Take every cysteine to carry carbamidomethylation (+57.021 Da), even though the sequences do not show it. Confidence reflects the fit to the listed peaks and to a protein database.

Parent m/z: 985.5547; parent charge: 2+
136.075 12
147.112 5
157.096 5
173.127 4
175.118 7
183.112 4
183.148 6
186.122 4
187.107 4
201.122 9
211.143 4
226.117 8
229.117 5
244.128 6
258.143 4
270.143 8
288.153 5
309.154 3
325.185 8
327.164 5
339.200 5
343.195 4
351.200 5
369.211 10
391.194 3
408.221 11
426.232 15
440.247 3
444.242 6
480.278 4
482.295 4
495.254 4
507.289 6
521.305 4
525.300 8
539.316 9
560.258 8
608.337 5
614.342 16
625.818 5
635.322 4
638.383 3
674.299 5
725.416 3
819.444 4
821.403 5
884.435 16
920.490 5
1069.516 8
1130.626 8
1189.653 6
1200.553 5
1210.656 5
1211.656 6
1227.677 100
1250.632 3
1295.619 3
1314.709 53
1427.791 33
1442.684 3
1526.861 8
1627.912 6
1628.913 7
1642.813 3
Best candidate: GVSVTVLSPPITALFQGQR (uncertain, 50%); else GVSVTVLSPPITAIFQGQR (uncertain, 50%)
Peaks accounted for (top candidate):
  1227.677 y11
  1314.709 y12
  1427.791 y13
  614.342 y11++
  426.232 b5-H2O
  201.122 internal VT
  525.300 b6-H2O
  270.143 internal SVT-H2O
  226.117 b3-H2O
  325.185 b4-H2O
  1130.626 y10
  1526.861 y14
  175.118 y1
  1628.913 y15 isotope
  1211.656 y11-NH3 isotope
  183.148 internal PI-CO
  244.128 b3
  1627.912 y15
  444.242 b5
  288.153 internal SVT
  920.490 y8
  1210.656 y11-NH3
  157.096 b2
  173.127 internal VT-CO
  211.143 internal PI
  635.322 y5
  480.278 internal PPITA
  187.107 internal VS
  343.195 b4
  183.112 internal VT-H2O
  819.444 y7
  638.383 b7-H2O
  725.416 b8-H2O

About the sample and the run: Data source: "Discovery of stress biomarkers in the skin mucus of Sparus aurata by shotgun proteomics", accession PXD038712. Source organism: Sparus aurata. Conditions of this sample: material: skin mucus; treatment: hypoxia. Cleavage enzyme: trypsin. Spectrometer: Q Exactive.